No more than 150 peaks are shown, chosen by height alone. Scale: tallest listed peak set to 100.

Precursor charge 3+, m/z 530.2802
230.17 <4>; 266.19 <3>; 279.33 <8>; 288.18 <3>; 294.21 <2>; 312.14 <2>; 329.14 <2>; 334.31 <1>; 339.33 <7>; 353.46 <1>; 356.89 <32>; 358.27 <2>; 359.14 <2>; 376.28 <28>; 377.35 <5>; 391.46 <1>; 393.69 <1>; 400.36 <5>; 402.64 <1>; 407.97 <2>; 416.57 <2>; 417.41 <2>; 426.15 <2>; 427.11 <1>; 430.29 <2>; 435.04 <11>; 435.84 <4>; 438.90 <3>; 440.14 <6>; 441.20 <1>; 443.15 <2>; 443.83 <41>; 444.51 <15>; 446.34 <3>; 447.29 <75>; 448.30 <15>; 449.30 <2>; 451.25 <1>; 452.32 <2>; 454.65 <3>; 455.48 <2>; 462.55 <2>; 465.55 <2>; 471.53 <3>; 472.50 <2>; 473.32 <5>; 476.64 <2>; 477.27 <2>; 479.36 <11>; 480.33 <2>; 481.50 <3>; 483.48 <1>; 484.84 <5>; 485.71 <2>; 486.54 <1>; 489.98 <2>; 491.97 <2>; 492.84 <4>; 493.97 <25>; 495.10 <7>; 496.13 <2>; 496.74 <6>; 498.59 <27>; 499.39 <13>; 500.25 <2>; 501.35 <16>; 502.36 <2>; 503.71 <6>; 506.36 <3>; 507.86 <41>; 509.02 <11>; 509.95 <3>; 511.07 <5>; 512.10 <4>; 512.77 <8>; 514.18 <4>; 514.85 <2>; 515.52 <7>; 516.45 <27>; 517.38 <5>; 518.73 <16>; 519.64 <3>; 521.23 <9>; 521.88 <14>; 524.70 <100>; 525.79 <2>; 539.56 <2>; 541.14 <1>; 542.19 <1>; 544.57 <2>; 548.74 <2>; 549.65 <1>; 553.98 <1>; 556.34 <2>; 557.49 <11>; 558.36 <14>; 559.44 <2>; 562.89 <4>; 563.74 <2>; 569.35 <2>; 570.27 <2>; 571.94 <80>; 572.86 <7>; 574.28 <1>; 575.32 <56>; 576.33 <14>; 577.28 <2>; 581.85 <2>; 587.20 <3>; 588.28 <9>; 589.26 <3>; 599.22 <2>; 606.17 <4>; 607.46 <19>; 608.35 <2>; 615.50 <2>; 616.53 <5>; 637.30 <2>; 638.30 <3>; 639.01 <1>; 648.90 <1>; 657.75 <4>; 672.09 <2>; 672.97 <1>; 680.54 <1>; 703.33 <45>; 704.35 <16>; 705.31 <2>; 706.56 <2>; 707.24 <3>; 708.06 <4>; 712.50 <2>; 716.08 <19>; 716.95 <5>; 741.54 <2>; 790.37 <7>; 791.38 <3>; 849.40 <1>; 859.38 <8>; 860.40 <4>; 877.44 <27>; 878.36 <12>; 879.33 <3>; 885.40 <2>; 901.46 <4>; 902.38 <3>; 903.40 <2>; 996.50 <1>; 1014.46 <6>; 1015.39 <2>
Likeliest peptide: [+229.1629]-QTEDSSHQAK[+229.1629] [very strong]
Mods: a TMT 6/10/11-plex tag on the N-terminus and a TMT 6/10/11-plex tag on K10
Molecular formula: C60[13C]8H111N17[15N]2O24
Calculated monoisotopic mass: 1587.8258 Da
Explained intensity: 49%
Backbone bonds with an ion: 7 of 9
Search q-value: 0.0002
Protein: Lymphocyte-specific protein 1 (Lsp1, A0A8I5ZYW3)
Position in protein: 249-258
Taxon: Rattus norvegicus
Order not shown by the fragments: Q1-E3
Interpreted peaks: 376.28 is y1, 447.29 is y2, 575.32 is y3, 712.50 is y4, 356.89 is y4(2+), 443.83 is y6(2+), 501.35 is y7(2+), 588.28 is b3, 703.33 is b4, 790.37 is b5, 877.44 is b6, 1014.46 is b7, 507.86 is b7(2+), 571.94 is b8(2+), 558.36 is y3-NH3, 859.38 is b6-H2O, 607.46 is b9(2+) or y9-H2O(2+), 377.35 is y1 iso1, 448.30 is y2 iso1, 559.44 is y3-NH3 iso1, 576.33 is y3 iso1, 589.26 is b3 iso1, 704.35 is b4 iso1, 791.38 is b5 iso1, 878.36 is b6 iso1, 1015.39 is b7 iso1

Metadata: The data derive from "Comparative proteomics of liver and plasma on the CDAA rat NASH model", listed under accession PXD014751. The sample comes from Rattus norvegicus. The sample: strain: Han Wistar (RjHan:WI); time: 12 weeks on diet; diet: CDAA and CSAA animals mixed in one TMT plex. Enzymatic digestion was performed using trypsin. Fragment spectra were generated by CID and measured on Orbitrap Fusion Lumos. Expect fragment mass errors of up to 0.5 m/z.